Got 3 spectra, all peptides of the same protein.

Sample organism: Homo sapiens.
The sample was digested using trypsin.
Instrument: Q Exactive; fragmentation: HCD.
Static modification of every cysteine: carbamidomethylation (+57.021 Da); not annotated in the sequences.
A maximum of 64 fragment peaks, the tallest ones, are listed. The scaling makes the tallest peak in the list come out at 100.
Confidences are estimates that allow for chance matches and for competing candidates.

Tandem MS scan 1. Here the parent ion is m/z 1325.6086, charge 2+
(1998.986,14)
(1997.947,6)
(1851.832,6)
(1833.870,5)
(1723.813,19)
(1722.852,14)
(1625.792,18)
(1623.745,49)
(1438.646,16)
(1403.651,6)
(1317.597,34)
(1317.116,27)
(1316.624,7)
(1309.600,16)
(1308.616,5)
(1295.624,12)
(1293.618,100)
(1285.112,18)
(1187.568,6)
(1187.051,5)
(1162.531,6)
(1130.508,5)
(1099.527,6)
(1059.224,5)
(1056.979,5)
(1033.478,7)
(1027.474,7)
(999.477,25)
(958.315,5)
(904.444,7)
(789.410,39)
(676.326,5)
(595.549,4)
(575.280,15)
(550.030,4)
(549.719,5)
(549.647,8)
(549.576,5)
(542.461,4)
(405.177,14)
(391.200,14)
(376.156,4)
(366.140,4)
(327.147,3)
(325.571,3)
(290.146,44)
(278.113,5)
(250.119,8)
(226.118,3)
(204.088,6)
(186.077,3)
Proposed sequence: NYIM[Oxidation]DFQVGKEFEEDLTGIDDR, 0.99
Fragment matches:
(1998.986,14) [none]
(1997.947,6) [y17]
(1851.832,6) [none]
(1833.870,5) [y16-17]
(1723.813,19) [none]
(1722.852,14) [y15]
(1625.792,18) [none]
(1623.745,49) [y14]
(1438.646,16) [y12]
(1403.651,6) [none]
(1317.597,34) [none]
(1317.116,27) [none]
(1316.624,7) [none]
(1309.600,16) [y11]
(1308.616,5) [none]
(1295.624,12) [none]
(1293.618,100) [none]
(1285.112,18) [none]
(1187.568,6) [none]
(1187.051,5) [y20^2+]
(1162.531,6) [y10]
(1130.508,5) [y19^2+]
(1099.527,6) [none]
(1059.224,5) [none]
(1056.979,5) [y18^2+]
(1033.478,7) [y9]
(1027.474,7) [b8]
(999.477,25) [y17^2+]
(958.315,5) [none]
(904.444,7) [y8]
(789.410,39) [y7]
(676.326,5) [y6]
(595.549,4) [none]
(575.280,15) [y5]
(550.030,4) [none]
(549.719,5) [none]
(549.647,8) [none]
(549.576,5) [none]
(542.461,4) [none]
(405.177,14) [y3]
(391.200,14) [b3]
(376.156,4) [int(IM[Oxidation]D)]
(366.140,4) [none]
(327.147,3) [none]
(325.571,3) [none]
(290.146,44) [y2]
(278.113,5) [b2]
(250.119,8) [a2]
(226.118,3) [none]
(204.088,6) [none]
(186.077,3) [none]

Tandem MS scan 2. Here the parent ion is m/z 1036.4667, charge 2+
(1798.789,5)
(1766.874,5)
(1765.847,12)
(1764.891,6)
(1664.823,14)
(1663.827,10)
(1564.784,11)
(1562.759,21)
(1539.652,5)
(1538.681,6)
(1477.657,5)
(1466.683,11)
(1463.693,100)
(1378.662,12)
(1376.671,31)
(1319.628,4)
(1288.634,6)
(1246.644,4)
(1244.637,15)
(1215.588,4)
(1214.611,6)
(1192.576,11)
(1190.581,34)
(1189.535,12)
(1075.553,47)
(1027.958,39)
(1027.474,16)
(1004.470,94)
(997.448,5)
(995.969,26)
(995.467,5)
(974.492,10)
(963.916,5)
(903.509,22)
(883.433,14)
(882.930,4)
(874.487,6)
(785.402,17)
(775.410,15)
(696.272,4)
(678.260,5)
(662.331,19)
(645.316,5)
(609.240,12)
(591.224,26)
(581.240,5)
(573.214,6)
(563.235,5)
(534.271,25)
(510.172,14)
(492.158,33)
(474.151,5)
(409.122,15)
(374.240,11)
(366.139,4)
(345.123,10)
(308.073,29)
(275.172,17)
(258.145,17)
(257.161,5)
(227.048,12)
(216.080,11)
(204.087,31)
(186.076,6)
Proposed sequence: CM[Oxidation]TTVSWDGDKLQCVQK, 0.99
Fragment matches:
(1798.789,5) [none]
(1766.874,5) [none]
(1765.847,12) [none]
(1764.891,6) [y15]
(1664.823,14) [y14 13C]
(1663.827,10) [y14]
(1564.784,11) [none]
(1562.759,21) [y13]
(1539.652,5) [none]
(1538.681,6) [b13]
(1477.657,5) [none]
(1466.683,11) [none]
(1463.693,100) [y12]
(1378.662,12) [none]
(1376.671,31) [y11]
(1319.628,4) [none]
(1288.634,6) [none]
(1246.644,4) [none]
(1244.637,15) [none]
(1215.588,4) [none]
(1214.611,6) [none]
(1192.576,11) [none]
(1190.581,34) [y10]
(1189.535,12) [none]
(1075.553,47) [y9]
(1027.958,39) [precursor-17^2+]
(1027.474,16) [precursor-18^2+]
(1004.470,94) [precursor-64^2+]
(997.448,5) [none]
(995.969,26) [none]
(995.467,5) [none]
(974.492,10) [none]
(963.916,5) [none]
(903.509,22) [y7]
(883.433,14) [none]
(882.930,4) [y15^2+]
(874.487,6) [none]
(785.402,17) [none]
(775.410,15) [y6]
(696.272,4) [b6]
(678.260,5) [b6-18]
(662.331,19) [y5]
(645.316,5) [none]
(609.240,12) [b5]
(591.224,26) [b5-18]
(581.240,5) [a5]
(573.214,6) [none]
(563.235,5) [none]
(534.271,25) [y4]
(510.172,14) [b4]
(492.158,33) [b4-18]
(474.151,5) [none]
(409.122,15) [b3]
(374.240,11) [y3]
(366.139,4) [none]
(345.123,10) [b3-64]
(308.073,29) [b2]
(275.172,17) [y2]
(258.145,17) [y2-17]
(257.161,5) [y2-18]
(227.048,12) [none]
(216.080,11) [none]
(204.087,31) [none]
(186.076,6) [none]

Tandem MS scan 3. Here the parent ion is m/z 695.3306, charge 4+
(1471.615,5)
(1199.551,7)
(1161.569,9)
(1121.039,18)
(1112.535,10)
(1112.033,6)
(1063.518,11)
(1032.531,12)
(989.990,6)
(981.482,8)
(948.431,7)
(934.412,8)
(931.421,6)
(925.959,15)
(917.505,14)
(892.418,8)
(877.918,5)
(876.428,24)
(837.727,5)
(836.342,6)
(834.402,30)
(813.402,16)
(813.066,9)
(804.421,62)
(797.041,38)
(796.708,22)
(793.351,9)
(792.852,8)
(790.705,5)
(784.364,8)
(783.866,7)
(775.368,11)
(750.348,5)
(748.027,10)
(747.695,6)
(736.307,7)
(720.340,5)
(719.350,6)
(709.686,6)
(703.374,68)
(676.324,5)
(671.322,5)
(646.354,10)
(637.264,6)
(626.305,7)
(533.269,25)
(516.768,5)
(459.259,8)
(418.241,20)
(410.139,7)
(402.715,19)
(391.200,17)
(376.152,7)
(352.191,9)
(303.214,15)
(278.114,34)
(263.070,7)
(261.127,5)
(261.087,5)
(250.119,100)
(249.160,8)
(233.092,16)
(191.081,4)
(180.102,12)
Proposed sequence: NYIM[Oxidation]DFQVGKEFEEDLTGIDDRK, 0.99
Fragment matches:
(1471.615,5) [none]
(1199.551,7) [none]
(1161.569,9) [y10]
(1121.039,18) [y19^2+]
(1112.535,10) [y19-17^2+]
(1112.033,6) [y19-18^2+]
(1063.518,11) [y18^2+]
(1032.531,12) [y9]
(989.990,6) [y17^2+]
(981.482,8) [y17-17^2+]
(948.431,7) [none]
(934.412,8) [none]
(931.421,6) [none]
(925.959,15) [y16^2+]
(917.505,14) [y8]
(892.418,8) [none]
(877.918,5) [none]
(876.428,24) [y15^2+]
(837.727,5) [none]
(836.342,6) [none]
(834.402,30) [y21^3+]
(813.402,16) [none]
(813.066,9) [none]
(804.421,62) [y7]
(797.041,38) [y20^3+ 13C]
(796.708,22) [y20^3+]
(793.351,9) [none]
(792.852,8) [none]
(790.705,5) [none]
(784.364,8) [y13^2+ 13C]
(783.866,7) [y13^2+]
(775.368,11) [none]
(750.348,5) [none]
(748.027,10) [y19^3+ 13C]
(747.695,6) [y19^3+]
(736.307,7) [none]
(720.340,5) [none]
(719.350,6) [y12^2+]
(709.686,6) [none]
(703.374,68) [y6]
(676.324,5) [none]
(671.322,5) [none]
(646.354,10) [y5]
(637.264,6) [none]
(626.305,7) [none]
(533.269,25) [y4]
(516.768,5) [y9^2+]
(459.259,8) [y8^2+]
(418.241,20) [y3]
(410.139,7) [int(M[Oxidation]DF)]
(402.715,19) [y7^2+]
(391.200,17) [b3]
(376.152,7) [int(IM[Oxidation]D)]
(352.191,9) [y6^2+]
(303.214,15) [y2]
(278.114,34) [b2]
(263.070,7) [int(M[Oxidation]D)]
(261.127,5) [int(IM[Oxidation])]
(261.087,5) [b2-17]
(250.119,100) [a2]
(249.160,8) [none]
(233.092,16) [none]
(191.081,4) [none]
(180.102,12) [none]

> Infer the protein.
Retinol-binding protein 1 (RBP1, P09455).

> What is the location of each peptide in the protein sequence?
NYIMDFQVGKEFEEDLTGIDDR (60-81), NYIMDFQVGKEFEEDLTGIDDRK (60-82), CMTTVSWDGDKLQCVQK (83-99).

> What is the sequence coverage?
The protein has 135 residues and they cover 40 of them (30%).